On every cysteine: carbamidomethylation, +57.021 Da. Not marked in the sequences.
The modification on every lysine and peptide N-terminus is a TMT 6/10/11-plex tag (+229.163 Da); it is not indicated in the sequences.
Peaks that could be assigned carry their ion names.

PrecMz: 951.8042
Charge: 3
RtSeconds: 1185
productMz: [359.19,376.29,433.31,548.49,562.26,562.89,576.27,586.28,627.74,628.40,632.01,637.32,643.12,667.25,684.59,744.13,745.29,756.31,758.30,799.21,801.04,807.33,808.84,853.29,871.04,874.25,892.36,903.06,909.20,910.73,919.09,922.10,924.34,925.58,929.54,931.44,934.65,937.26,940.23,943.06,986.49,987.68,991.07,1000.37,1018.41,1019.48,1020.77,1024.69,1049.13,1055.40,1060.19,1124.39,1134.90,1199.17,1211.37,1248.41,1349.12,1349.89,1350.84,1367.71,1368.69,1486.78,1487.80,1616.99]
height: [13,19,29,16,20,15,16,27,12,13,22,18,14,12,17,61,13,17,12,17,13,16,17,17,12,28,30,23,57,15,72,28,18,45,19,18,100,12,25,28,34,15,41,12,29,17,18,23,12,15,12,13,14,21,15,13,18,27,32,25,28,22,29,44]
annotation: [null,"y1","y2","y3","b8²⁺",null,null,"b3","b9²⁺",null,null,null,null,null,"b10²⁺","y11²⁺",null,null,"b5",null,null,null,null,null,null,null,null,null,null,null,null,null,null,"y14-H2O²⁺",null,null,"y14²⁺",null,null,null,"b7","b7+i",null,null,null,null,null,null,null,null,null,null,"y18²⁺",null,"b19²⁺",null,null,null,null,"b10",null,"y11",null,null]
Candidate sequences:
1. LQN[+0.9840]GDLDHMIPQHCSSELDGK (confidence 90%)
PTMs: deamidation on N3; Chemical formula: C114[13C]8H195N31[15N]2O41S2; Cleavages seen: 9 of 20; Source protein: Metal cation symporter ZIP14 (SLC39A14, Q15043); Organism: Homo sapiens; Order not shown by the fragments: L1-N3, G4-D5, L6-D7, P11-L18

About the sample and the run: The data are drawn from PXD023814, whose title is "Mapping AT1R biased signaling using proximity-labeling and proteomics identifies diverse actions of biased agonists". Taxonomy: Homo sapiens. Digestion was done with trypsin. These are CID spectra. MS2 resolution: low (0.5 m/z tolerance).